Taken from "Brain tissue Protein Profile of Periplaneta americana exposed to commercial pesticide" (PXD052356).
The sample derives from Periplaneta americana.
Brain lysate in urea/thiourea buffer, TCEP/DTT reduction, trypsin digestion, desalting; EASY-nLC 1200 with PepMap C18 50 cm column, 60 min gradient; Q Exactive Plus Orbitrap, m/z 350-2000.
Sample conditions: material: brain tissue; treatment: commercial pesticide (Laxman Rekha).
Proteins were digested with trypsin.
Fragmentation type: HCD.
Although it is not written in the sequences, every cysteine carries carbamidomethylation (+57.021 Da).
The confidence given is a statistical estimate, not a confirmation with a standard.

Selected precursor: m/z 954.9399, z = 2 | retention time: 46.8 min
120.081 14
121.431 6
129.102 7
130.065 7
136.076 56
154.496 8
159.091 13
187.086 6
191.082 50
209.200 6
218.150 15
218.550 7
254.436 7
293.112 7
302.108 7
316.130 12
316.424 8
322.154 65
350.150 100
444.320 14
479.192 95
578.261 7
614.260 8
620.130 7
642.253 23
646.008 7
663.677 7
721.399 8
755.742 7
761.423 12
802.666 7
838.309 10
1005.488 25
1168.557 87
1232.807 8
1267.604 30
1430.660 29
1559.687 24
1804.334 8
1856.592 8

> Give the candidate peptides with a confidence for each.
YWEYVYEDAMDLIAK
Confidence in the match: very strong, 99%
Next best: none in contention

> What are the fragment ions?
218.150 -> y(2), 444.320 -> y(4), 761.423 -> y(7), 1005.488 -> y(9), 1168.557 -> y(10), 1267.604 -> y(11), 1430.660 -> y(12), 350.150 -> b(2), 479.192 -> b(3), 642.253 -> b(4), 129.102 -> y(1)-H2O, 322.154 -> a(2), 614.260 -> a(4), 293.112 -> internal EY, 316.130 -> internal WE, 578.261 -> internal WEYV, 136.076 -> immonium Y, 159.091 -> immonium W

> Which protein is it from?
Citrate synthase (ANN_12463, A0ABQ8THM6), residues 127 to 141.

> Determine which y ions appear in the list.
y2, y4, y7, y9, y10, y11 and y12.

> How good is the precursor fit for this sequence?
Against the calculated m/z of 954.9399, the error is 0.0 ppm.